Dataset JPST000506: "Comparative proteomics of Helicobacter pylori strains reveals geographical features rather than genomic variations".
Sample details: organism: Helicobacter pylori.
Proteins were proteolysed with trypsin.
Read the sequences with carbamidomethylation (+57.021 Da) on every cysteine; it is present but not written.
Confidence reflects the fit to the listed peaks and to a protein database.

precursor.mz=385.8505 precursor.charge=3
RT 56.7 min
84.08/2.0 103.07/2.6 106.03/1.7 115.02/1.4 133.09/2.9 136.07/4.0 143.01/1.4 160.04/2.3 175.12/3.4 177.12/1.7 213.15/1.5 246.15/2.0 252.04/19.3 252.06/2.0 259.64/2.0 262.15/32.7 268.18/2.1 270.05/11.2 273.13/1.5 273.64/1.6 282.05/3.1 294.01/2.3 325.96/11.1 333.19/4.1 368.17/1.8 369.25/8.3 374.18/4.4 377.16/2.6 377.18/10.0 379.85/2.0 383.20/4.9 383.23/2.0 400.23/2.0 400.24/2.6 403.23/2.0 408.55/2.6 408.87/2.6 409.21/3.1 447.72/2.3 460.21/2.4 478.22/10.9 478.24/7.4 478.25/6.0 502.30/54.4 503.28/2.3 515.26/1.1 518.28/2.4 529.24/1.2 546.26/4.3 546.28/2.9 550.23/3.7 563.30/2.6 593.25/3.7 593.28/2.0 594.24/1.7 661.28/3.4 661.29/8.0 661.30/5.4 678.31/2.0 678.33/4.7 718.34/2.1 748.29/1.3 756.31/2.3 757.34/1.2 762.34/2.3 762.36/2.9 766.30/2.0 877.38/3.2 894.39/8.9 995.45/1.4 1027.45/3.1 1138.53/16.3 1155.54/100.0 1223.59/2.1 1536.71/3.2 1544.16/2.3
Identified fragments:
* 262.15 = y2 +SR
* 377.18 = y3 +D
* 478.22 = y4 +T
* 593.25 = y5 +D
* 756.31 = y6 +Y
* 1027.45 = y8 +RD
* 400.23 = b3 +KRD
* 563.30 = b4 +Y
* 678.33 = b5 +D
* 894.39 = b7 +TD
* 460.21 = y4-18
* 268.18 = b2-17
* 383.20 = b3-17
* 546.26 = b4-17
* 273.64 = b4-17^2+
* 661.29 = b5-17
* 762.34 = b6-17
* 877.38 = b7-17
* 379.85 = precursor-18^3+
* 1155.54 = precursor
* 136.07 = imm. Y
Best hit: KRDYDTDSR, probability 0.99
Calculated mass: 1154.5316 Da
Share of listed intensity explained: 47%
Cleavages seen: 6 of 8
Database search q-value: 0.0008
Observed mass: 1154.530 Da